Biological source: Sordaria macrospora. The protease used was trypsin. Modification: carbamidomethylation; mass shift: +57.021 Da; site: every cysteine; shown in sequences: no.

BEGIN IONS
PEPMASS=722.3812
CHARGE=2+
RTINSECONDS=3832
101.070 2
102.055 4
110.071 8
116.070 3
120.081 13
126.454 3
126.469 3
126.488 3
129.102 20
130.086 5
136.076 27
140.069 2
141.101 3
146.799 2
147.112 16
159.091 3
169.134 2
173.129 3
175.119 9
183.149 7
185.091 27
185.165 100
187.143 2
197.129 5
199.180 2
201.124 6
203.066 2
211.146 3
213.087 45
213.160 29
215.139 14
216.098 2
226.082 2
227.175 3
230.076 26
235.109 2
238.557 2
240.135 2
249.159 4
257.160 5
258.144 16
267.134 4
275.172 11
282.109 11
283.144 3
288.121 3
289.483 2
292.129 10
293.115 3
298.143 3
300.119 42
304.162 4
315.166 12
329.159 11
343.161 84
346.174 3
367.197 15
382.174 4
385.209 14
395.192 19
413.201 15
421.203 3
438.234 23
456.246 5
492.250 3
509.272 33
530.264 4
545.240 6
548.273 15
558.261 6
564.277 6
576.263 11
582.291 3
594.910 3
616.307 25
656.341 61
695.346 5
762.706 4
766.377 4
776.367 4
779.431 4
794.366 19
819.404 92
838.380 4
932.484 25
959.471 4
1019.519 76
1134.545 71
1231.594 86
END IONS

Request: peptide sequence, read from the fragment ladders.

Precursor record: m/z 722.3812 | charge 2+ | neutral mass 1442.748 Da.

y series, C-terminal end first, starting from the mass of water plus a proton (19.018):
y1 147.112: +128.094 = K
y2 275.172: +128.060 = Q
y3 438.234: +163.062 = Y
y4 509.272: +71.038 = A
y5 656.341: +147.069 = F
y6 819.404: +163.063 = Y
y7 932.484: +113.080 = L/I
y8 1019.519: +87.035 = S
y9 1134.545: +115.026 = D
y10 1231.594: +97.049 = P
MH+ minus the last y ion: 212.16 = a gap consistent with L/I + V

From these steps alone: [gap 212.16]PDSLYFAYQK. Leu and Ile weigh the same, so both are written L.

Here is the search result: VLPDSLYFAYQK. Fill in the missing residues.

212.16 = VL (calculated 212.152)
Total: 1442.745 Da calculated, 1442.748 Da from the precursor.

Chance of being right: 99%
Fragment matches: 101.070 is imm. Q; 120.081 is imm. F; 129.102 is y1-H2O; 130.086 is y1-NH3; 136.076 is imm. Y; 147.112 is y1; 173.129 is internal SL-CO; 183.149 is internal LP-CO; 185.091 is internal PD-CO; 185.165 is a2; 201.124 is internal SL; 203.066 is internal DS; 211.146 is internal LP; 213.087 is internal PD; 213.160 is b2; 235.109 is internal AY; 257.160 is y2-H2O; 258.144 is y2-NH3; 275.172 is y2; 282.109 is internal PDS-H2O; 292.129 is internal YQ; 300.119 is internal PDS; 382.174 is internal YFA; 413.201 is internal LPDS; 421.203 is y3-NH3; 438.234 is y3; 492.250 is y4-NH3; 509.272 is y4; 545.240 is internal YFAY; 576.263 is internal PDSLY; 616.307 is y10(2+); 656.341 is y5; 819.404 is y6; 932.484 is y7; 1019.519 is y8; 1134.545 is y9; 1231.594 is y10